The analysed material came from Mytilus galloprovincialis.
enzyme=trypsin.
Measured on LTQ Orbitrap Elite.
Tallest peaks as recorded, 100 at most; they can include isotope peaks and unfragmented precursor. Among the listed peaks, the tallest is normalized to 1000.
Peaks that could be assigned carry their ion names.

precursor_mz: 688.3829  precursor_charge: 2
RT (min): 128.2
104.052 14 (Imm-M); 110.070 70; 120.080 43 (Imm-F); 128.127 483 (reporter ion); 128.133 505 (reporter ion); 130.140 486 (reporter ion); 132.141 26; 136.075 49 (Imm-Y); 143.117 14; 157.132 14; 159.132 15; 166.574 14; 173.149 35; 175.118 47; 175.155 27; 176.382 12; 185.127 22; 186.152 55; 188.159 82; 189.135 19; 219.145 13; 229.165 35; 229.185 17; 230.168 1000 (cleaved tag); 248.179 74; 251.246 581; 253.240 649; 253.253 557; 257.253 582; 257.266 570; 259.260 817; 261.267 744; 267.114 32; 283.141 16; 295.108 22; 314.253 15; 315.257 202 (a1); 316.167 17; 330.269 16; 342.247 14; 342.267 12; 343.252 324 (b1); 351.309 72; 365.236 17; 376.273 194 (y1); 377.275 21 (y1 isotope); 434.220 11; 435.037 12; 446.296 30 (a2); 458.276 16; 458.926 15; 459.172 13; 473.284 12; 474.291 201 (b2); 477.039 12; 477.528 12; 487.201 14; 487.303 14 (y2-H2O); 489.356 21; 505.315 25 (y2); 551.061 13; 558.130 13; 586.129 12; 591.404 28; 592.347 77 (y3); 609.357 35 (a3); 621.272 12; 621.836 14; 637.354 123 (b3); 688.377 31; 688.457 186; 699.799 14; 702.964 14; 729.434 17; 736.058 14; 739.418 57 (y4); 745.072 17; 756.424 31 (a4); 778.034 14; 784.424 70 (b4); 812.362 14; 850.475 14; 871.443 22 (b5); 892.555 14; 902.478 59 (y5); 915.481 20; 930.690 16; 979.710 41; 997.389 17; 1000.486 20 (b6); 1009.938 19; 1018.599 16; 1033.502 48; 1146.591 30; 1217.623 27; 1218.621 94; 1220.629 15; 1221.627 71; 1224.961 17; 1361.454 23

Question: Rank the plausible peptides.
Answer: (+229.16)-LMYFSEK(+229.16) [0.99]

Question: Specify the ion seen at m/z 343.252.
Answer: The ion at m/z 343.252 is b1, corresponding to the first residue (L), charge 1+.

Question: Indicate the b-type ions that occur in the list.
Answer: b1, b2, b3, b4, b5 and b6.

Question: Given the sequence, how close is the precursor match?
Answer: The computed m/z is 688.3884; the error is therefore -8.0 ppm.

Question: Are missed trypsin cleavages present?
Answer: No missed sites.